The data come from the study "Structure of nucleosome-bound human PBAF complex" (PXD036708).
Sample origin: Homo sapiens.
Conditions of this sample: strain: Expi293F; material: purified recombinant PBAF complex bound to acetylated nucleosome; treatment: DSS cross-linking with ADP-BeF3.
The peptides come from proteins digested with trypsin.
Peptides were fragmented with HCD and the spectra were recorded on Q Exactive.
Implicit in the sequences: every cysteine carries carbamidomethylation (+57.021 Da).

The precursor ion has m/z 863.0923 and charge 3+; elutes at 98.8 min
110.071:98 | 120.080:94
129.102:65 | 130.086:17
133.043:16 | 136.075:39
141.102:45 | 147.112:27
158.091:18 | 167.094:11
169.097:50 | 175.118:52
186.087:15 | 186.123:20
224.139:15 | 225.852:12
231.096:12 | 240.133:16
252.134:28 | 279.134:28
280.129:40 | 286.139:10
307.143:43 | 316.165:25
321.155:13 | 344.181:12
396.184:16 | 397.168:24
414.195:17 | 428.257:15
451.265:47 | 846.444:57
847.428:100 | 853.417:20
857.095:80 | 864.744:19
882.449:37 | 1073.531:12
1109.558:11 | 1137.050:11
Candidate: unknown